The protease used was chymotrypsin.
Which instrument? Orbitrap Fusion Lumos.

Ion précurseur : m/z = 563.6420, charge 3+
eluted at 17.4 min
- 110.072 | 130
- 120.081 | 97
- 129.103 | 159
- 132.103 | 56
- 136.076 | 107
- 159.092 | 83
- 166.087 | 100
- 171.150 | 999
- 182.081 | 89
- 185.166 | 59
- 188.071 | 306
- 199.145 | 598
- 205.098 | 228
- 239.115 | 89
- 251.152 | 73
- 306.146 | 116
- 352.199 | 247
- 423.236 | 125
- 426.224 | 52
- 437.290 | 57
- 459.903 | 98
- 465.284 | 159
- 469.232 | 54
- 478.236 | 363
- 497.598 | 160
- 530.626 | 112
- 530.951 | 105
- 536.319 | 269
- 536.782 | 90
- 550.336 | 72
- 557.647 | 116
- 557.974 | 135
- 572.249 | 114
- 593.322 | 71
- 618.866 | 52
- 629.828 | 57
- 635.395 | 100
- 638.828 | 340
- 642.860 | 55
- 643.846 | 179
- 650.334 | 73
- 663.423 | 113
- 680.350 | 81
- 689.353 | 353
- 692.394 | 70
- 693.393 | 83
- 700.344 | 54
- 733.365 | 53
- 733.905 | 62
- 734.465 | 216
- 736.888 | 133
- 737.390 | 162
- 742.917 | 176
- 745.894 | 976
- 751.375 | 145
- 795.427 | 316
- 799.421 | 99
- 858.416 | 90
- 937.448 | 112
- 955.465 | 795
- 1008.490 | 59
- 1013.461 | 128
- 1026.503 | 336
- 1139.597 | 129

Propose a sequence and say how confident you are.
  VVITHLAPGTKHETW	99%

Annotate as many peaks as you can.
110.07 = H immonium, 159.09 = W immonium, 171.15 = a(2), 199.15 = b(2), 205.10 = y(1), 239.12 = TH internal, 251.15 = HL internal, 306.15 = y(2), 352.20 = ITH internal, 423.24 = THLA internal, 459.90 = y(12)+++, 465.28 = ITHL internal, 469.23 = y(8)-H2O++, 478.24 = y(8)++, 497.60 = y(13)+++, 550.34 = b(5), 557.65 = prec-H2O+++, 557.97 = prec-NH3+++, 572.25 = y(4), 618.87 = b(12)-H2O++, 629.83 = y(11)-H2O++, 638.83 = y(11)++, 663.42 = b(6), 680.35 = y(12)-H2O++, 689.35 = y(12)++, 692.39 = b(13)++, 700.34 = y(5), 733.91 = b(14)-H2O++, 734.47 = b(7), 736.89 = y(13)-H2O++, 737.39 = y(13)-H2O++ isotope, 742.92 = b(14)++, 745.89 = y(13)++, 795.43 = y(14)++, 858.42 = y(7), 937.45 = y(8)-H2O, 955.47 = y(8), 1008.49 = y(9)-H2O, 1026.50 = y(9), 1139.60 = y(10)